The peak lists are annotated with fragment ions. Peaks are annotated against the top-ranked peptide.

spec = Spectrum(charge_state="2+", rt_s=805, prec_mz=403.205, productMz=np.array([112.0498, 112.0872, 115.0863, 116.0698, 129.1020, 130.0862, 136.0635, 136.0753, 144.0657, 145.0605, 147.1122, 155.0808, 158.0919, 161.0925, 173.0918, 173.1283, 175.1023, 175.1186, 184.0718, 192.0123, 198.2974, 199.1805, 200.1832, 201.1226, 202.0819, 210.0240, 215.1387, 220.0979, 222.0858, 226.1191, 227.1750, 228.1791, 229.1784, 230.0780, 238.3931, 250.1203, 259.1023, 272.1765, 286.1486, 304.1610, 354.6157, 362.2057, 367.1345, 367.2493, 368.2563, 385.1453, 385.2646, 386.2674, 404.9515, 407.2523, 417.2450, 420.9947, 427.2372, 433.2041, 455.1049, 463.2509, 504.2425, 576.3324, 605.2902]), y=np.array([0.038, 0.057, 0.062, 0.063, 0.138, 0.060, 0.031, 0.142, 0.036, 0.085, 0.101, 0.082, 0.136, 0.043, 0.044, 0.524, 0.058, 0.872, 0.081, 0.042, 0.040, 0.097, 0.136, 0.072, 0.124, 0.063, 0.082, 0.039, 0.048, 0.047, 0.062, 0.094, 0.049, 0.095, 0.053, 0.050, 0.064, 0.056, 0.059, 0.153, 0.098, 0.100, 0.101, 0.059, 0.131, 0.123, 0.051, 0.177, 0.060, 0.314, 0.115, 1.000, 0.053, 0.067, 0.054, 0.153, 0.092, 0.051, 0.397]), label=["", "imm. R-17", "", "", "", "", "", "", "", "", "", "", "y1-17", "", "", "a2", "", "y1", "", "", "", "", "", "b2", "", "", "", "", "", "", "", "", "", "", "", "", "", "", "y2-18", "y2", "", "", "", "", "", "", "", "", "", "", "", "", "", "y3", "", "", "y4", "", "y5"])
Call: TVTAEER (85%); alternatively anything else (15%)
Modifications: none | Share of listed intensity explained: 33% | Bonds covered: 5 of 6 | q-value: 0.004

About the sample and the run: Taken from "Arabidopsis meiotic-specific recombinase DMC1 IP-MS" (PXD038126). Taxon: Arabidopsis thaliana. Sample details: treatment: anti-FLAG immunoprecipitation. The proteins had been digested by trypsin. Which instrument and fragmentation? Orbitrap Fusion Lumos and HCD.